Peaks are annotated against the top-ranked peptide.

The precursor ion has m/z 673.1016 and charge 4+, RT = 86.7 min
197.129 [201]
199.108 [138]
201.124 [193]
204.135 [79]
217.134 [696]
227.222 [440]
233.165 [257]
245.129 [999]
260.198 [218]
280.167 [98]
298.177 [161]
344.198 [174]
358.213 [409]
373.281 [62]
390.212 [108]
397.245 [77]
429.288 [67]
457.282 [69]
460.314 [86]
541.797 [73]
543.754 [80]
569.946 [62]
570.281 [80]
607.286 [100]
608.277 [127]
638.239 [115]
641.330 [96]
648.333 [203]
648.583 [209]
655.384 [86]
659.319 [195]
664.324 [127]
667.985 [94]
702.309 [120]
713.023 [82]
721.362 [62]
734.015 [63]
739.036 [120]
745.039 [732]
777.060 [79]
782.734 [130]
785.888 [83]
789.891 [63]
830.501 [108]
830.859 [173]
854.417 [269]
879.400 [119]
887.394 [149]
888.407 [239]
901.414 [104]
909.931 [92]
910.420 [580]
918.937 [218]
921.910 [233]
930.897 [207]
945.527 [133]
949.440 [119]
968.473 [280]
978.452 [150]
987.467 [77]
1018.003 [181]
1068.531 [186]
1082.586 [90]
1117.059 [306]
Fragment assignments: y2 +IK (260.198); y3 +I (373.281); y4 +S (460.314); y7 +EQL (830.501); y8 +D (945.527); y9 +H (1082.586); y9 2+ (541.797); y12 2+ +ETE (721.362); y13 2+ +E (785.888); y14 2+ +H (854.417); y14 3+ (569.946); y15 2+ +E (918.937); y16 2+ +V (968.473); y17 2+ +V (1018.003); y18 2+ +T (1068.531); y19 2+ +P (1117.059); y19 3+ (745.039); y20 3+ +L (782.734); b2 +VP (197.129); b3 +F (344.198); b4 +L (457.282); b6 +PT (655.384); y11-NH3 2+ (648.333); y15-H2O 2+ (909.931); y15-NH3 2+ (910.420); a4 (429.288); internal-PTV-H2O (280.167); internal-PTV (298.177); internal-PFL (358.213); internal-PTVV (397.245); y14 3+ iso1 (570.281)
Peptide: VPFLPTVVEHEETEHDEQLSIIK
Certainty: near certain
PTMs: none
Molecular formula: C121H189N29O40
Mass error: +4.7 ppm
Intensity explained: 48%
Protein: Si:dkey-251i10.3 (si:dkey-251i10.3, A2CEY8)
Order not shown by the fragments: V1-P2, E12-E14, E17-L19, I22-K23

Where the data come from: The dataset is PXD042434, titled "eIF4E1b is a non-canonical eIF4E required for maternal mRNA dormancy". The sample was sourced from Danio rerio. Digestion protease: trypsin. Fragment ions were generated by HCD.